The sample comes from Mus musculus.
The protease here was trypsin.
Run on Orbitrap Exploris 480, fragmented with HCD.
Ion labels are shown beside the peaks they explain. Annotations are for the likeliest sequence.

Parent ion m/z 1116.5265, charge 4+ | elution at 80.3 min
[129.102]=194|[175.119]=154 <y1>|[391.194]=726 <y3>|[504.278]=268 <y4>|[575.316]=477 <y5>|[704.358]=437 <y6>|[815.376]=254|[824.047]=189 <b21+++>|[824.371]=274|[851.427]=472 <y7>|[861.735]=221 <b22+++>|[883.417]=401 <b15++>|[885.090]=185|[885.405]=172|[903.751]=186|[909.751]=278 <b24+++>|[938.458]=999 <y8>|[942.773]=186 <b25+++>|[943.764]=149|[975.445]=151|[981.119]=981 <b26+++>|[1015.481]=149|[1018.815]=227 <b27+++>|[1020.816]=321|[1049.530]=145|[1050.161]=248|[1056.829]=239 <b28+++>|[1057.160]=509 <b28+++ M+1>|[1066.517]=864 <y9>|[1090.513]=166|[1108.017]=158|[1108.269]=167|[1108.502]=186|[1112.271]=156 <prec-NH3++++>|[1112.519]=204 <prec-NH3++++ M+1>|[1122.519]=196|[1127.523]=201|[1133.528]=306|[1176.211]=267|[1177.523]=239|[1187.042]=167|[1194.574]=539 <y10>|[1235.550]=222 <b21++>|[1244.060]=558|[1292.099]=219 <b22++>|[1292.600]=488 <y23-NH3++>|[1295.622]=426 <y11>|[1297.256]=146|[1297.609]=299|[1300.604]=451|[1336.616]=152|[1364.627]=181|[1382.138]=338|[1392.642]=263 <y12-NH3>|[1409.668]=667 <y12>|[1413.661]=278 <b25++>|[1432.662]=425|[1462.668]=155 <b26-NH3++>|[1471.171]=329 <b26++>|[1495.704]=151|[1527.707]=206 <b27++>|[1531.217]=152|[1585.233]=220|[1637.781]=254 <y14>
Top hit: QTGRPEMVVGWYHSHPGFGC(cam)WLSGVDINTQQSFEALSER
Confidence: 90%
PTMs: carbamidomethylation on C20 | Formula: C197H288N56O60S2 | Precursor error: +2.7 ppm | Explained intensity: 61% | Cleavages seen: 17 of 38 | Residues whose order the peaks leave open: Q1-H15, P16-W21, S23-G24, S37-E38